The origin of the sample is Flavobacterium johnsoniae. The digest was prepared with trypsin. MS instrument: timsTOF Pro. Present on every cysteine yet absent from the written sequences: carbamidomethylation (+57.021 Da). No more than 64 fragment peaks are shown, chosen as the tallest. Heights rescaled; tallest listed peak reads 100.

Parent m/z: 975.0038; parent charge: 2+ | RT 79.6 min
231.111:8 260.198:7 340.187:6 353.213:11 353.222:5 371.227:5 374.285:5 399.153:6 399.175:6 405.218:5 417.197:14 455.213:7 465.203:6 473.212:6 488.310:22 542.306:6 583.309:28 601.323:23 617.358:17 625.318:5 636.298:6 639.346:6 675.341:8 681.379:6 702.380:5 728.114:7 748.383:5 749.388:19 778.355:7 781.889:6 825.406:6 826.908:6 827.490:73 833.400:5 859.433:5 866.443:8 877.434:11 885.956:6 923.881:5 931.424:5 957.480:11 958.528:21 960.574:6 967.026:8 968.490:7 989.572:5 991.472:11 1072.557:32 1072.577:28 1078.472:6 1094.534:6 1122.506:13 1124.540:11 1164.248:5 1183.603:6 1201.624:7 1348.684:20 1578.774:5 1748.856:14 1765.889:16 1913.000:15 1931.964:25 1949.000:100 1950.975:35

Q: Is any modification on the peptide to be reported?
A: No, none to report.

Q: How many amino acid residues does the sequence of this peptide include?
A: 17 amino acid residues.

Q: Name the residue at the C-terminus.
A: Lysine, symbol K.

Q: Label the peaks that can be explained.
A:
260.198 y2 +LK
488.310 y4 +DI
617.358 y5 +E
827.490 y7 +PI
958.528 y8 +M
1072.577 y9 +N
1201.624 y10 +E
1348.684 y11 +F
1578.774 y13 +TE
833.400 y14²⁺ +S
371.227 b4
601.323 b6 +TE
748.383 b7 +F
877.434 b8 +E
991.472 b9 +N
1122.506 b10 +M
1183.603 y10-H2O
353.222 b4-H2O
583.309 b6-H2O
859.433 b8-H2O
1949.000 parent
340.187 int PIE
417.197 int VSTE
455.213 int PIED
681.379 int PIEDIL

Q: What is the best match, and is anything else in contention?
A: AIVSTEFENMPIEDILK [almost certain]

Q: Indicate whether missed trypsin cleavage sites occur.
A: It has none.

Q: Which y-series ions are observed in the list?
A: y2, y4, y5, y7, y8, y9, y10, y11, y13 and y14.

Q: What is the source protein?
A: Superoxide dismutase (SAMN05444388_105342, A0A1M5PEC3), residues 95 to 111.